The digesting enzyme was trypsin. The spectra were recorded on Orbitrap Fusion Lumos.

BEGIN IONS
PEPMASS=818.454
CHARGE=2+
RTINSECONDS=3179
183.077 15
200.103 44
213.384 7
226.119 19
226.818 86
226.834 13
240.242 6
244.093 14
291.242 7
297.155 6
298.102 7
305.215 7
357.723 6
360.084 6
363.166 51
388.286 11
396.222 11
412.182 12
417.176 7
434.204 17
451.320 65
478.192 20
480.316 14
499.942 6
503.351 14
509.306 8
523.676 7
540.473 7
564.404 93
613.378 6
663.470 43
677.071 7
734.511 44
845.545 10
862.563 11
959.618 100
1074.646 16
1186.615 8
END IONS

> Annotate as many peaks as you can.
183.077 (b2-NH3); 200.103 (b2); 226.119 (int PQ); 244.093 (int QD); 297.155 (int PQA); 305.215 (intact tag); 363.166 (b3); 396.222 (int PQAV); 412.182 (int AQDP); 417.176 (b4-NH3); 434.204 (b4); 451.320 (y1); 478.192 (int YAQD); 480.316 (y6 2+); 509.306 (int PQAVL); 564.404 (y2); 663.470 (y3); 734.511 (y4); 845.545 (y5-NH3); 862.563 (y5); 959.618 (y6); 1074.646 (y7)

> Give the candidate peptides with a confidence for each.
AQYAQDPQAVLK[+304.2071]
Reliability: 99%
Could also be: none